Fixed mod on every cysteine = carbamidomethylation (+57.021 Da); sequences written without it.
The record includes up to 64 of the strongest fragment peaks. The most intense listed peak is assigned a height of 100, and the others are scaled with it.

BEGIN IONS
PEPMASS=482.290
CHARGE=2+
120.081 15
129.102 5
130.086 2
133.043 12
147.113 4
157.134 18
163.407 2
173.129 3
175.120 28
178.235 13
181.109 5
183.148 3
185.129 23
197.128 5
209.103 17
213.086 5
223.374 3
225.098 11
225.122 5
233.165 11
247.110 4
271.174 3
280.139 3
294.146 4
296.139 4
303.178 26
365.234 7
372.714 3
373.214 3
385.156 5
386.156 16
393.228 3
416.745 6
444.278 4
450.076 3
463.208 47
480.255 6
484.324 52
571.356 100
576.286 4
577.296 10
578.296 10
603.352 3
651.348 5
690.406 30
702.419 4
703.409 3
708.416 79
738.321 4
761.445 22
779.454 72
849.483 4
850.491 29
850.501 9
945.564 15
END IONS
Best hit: LAAHSPVLR [99%]
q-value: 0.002
Protein match: TD and POZ domain-containing protein 5-like (LOC113494595, A0A7E5VKI1)
Position in protein: 211-219
Species: Trichoplusia ni
Precursor neutral mass: 962.565 Da
Assignments: y1 +R (175.120), y4 +PVL (484.324), y5 +S (571.356), y6 +H (708.416), y7 +A (779.454), y8 +A (850.491), b2 +LA (185.129), b4 +AH (393.228), b5 +S (480.255), y2-NH3 (271.174), y6-H2O (690.406), y7-H2O (761.445), y8-H2O^2+ (416.745), a2 (157.134), int AH-CO (181.109), int PV (197.128), int AH (209.103), int HS (225.098), int AAH (280.139)

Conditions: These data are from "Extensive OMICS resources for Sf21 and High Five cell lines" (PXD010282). Organisms in this study: Spodoptera frugiperda and Trichoplusia ni. Experimental condition: strain: High Five; material: cells; extract: tryptic peptides, high pH reversed-phase prefractionated; method: MaxQuant Andromeda peak list, HCD FTMS. Protease for the digest: trypsin. Where isotope peaks gave a fragment's charge, it was converted to its singly charged m/z.